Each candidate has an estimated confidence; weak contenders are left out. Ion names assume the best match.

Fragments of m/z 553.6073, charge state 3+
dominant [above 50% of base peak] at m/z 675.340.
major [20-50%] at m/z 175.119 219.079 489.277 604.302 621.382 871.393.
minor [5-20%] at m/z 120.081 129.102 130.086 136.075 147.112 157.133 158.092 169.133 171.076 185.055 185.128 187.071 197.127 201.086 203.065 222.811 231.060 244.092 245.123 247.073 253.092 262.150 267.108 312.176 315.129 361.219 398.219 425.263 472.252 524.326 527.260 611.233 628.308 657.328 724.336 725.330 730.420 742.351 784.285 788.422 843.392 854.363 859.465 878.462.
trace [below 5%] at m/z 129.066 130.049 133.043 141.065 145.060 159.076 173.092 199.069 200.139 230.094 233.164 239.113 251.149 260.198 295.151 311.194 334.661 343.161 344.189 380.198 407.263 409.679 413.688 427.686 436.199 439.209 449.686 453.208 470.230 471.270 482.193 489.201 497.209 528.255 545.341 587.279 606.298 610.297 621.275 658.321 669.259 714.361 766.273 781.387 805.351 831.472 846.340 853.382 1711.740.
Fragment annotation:
| m/z | ion |
|---|---|
| 175.119 | y1+ |
| 262.150 | y2+ |
| 361.219 | y3+ |
| 489.277 | y4+ |
| 604.302 | y5+ |
| 675.340 | y6+ |
| 788.422 | y7+ |
| 398.219 | b3+ |
| 527.260 | b4+ |
| 628.308 | b5+ |
| 742.351 | b6+ |
| 871.393 | b7+ |
| 436.199 | b7++ |
| 528.255 | b9++ |
| 158.092 | y1-NH3+ |
| 245.123 | y2-NH3+ |
| 344.189 | y3-NH3+ |
| 471.270 | y4-H2O+ |
| 472.252 | y4-NH3+ |
| 587.279 | y5-NH3+ |
| 657.328 | y6-H2O+ |
| 610.297 | b5-H2O+ |
| 724.336 | b6-H2O+ |
| 725.330 | b6-NH3+ |
| 853.382 | b7-H2O+ |
| 854.363 | b7-NH3+ |
| 427.686 | b7-NH3++ |
| 233.164 | a2+ |
| 843.392 | a7+ |
| 157.133 | internal-IA-CO |
| 159.076 | internal-AD-CO |
| 185.128 | internal-IA |
| 187.071 | internal-AD |
| 239.113 | internal-HE-CO |
| 244.092 | internal-NE |
| 251.149 | internal-LH |
| 267.108 | internal-HE |
| 315.129 | internal-ADQ |
| 343.161 | internal-DQV |
| 120.081 | immonium F |
Match: FLHETNEIADQVSR
Assignment confidence: 0.99
Modifications: none
Theoretical neutral mass: 1657.8060 Da
Error: -3.6 ppm
Matched intensity: 61%
Bonds covered: 11 of 13
From protein: Intraflagellar transport protein 172 homolog (Ift172, Q6VH22)
Location: 659-672
Species: Mus musculus
Residues the ladder does not order: F1-H3

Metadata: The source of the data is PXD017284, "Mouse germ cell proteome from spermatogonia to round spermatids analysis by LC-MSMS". The sample derives from Mus musculus. Recorded for this sample: material: male germ cells; time: round spermatids; fraction: fraction 1. Protease for the digest: trypsin. Spectra were acquired by HCD fragmentation; the instrument was Q Exactive HF.